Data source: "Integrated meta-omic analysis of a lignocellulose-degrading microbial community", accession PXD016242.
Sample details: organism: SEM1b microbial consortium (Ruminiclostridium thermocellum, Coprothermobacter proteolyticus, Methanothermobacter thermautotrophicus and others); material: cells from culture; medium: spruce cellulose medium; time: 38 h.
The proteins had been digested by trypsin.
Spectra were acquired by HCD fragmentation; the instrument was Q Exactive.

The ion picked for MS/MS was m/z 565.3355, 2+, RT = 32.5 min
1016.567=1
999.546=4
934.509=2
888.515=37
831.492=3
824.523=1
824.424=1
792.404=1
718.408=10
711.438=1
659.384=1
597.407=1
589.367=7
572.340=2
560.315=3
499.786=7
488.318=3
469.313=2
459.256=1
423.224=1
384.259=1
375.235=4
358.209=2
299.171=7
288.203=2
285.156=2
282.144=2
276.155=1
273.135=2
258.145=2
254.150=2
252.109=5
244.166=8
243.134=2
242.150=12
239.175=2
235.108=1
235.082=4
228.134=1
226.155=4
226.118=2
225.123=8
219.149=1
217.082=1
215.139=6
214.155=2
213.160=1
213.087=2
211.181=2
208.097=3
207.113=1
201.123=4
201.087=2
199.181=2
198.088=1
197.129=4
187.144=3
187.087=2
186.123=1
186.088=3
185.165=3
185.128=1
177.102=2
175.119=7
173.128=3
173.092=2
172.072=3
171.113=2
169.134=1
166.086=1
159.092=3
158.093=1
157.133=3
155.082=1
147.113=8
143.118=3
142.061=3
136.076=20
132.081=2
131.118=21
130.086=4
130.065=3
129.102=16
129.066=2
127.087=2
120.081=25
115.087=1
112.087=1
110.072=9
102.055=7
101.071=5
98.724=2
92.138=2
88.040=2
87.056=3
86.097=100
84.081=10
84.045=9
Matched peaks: y1 (175.119), y2 (288.203), y3 (375.235), y4 (488.318), y5 (589.367), y6 (718.408), y7 (831.492), y8 (888.515), y9 (1016.567), b2 (242.150), b3 (299.171), y1-NH3 (158.093), y3-NH3 (358.209), y5-NH3 (572.340), y9-NH3 (999.546), y9-H2O^2 (499.786), b2-NH3 (225.123), b3-NH3 (282.144), a2 (214.155), int GL-CO (143.118), int GL (171.113), int LS-CO (173.128), int QG (186.088), int TL-CO (187.144), int TL-H2O (197.129), int LS (201.123), int TL (215.139), int LE (243.134), E-H2O immonium (84.045), L/I immonium (86.097), Q immonium (101.071), E immonium (102.055), R-NH3 immonium (112.087)
Possible sequences:
1) LQGLETLSLR [confident, 99%]
Modified residues: none | Formula: C49H88N14O16 | Monoisotopic mass: 1128.6503 Da | Error: +5.5 ppm | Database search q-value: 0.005 | Precursor neutral mass: 1128.656 Da | Peptide ends: one end was not made by the enzyme | Residues the ladder does not order: none